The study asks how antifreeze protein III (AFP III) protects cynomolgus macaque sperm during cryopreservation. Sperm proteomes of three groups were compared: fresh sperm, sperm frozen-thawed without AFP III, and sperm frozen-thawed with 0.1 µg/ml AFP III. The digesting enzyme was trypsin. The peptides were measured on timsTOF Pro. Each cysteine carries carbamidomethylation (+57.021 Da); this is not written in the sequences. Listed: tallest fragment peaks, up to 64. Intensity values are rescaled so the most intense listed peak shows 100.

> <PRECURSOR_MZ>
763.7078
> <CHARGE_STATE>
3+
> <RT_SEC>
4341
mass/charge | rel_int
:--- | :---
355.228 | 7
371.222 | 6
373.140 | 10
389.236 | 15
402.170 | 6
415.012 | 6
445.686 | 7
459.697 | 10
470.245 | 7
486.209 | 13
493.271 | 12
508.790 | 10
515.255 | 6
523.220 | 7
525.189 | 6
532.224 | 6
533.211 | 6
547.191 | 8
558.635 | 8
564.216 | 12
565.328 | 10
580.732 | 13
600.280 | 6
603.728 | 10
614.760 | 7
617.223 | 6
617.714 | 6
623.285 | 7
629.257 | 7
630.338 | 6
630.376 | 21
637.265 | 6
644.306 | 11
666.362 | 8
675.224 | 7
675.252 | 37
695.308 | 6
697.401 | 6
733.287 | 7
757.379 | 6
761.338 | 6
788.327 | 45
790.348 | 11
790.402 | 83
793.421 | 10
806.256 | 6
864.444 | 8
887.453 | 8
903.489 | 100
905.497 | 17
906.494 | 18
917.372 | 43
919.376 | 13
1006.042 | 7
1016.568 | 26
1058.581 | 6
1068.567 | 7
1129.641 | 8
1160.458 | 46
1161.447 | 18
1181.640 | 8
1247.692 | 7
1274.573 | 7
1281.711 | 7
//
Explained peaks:
ion	m/z
y3 +ELK	389.236
y5 +QL	630.376
y6 +C	790.402
y7 +L	903.489
y8 +L	1016.568
y8^2	508.790
y9 +L	1129.641
y9^2	565.328
b4	547.191
b5 +Q	675.252
b6 +L	788.327
b7 +E	917.372
b8^2 +Q	523.220
b9 +D	1160.458
b9^2	580.732
b10^2 +L	637.265
y3-H2O	371.222
Assignment: HMYDQLEQDLLLCQLELK [firm, 99%]
Modified residues: only the fixed ones
Elemental formula: C100H161N25O32S2
Theoretical neutral mass: 2288.1181 Da
Precursor error: -7.2 ppm
Share of listed intensity explained: 55%
Bonds covered: 11 of 17
Precursor neutral mass: 2288.102 Da
Order taken from the database: H1-D4, Q14-L15, E16-K18